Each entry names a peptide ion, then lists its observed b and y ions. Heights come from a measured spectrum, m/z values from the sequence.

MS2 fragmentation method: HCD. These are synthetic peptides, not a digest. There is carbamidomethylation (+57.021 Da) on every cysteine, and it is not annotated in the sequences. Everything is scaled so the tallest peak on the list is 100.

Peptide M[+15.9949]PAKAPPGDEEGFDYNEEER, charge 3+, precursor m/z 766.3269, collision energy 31
175.119 15 y1
245.095 15 b2
304.162 21 y2
306.662 5 b6^2+
316.133 13 b3
383.699 1 b8^2+
420.180 2 y6^2+
433.204 17 y3
441.213 12 b9^2+
444.228 9 b4
505.734 25 b10^2+
515.265 24 b5
551.228 2 y8^2+
562.247 24 y4
570.255 21 b11^2+
579.739 2 y9^2+
598.766 21 b12^2+
612.317 6 b6
676.290 49 y5
729.814 5 b14^2+
839.353 77 y6
843.332 4 y14^2+
881.419 10 b9
891.858 23 y15^2+
954.380 100 y7
1010.461 13 b10
1101.448 30 y8
1139.504 5 b11
1158.470 75 y9
1196.525 7 b12
1287.512 15 y10
1416.555 2 y11

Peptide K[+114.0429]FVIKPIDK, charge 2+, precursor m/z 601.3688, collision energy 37
147.113 19 y1
262.140 36 y2
357.231 3 y6^2+
375.224 7 y3
390.214 12 b2
472.277 100 y4
480.300 3 y8^2+
489.282 28 b3
600.372 26 y5
602.366 12 b4
713.456 14 y6
730.461 3 b5
812.524 23 y7
827.514 2 b6
959.592 12 y8

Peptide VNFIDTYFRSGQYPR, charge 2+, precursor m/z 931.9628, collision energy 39
175.119 28 y1
214.119 100 b2
272.172 20 y2
361.187 30 b3
435.235 4 y3
505.762 4 y8^2+
587.294 7 y9^2+
620.315 10 y5
637.817 53 y10^2+
695.331 4 y11^2+
707.347 24 y6
863.448 2 y7
882.429 5 y14^2+
1156.579 16 b9
1428.691 4 b12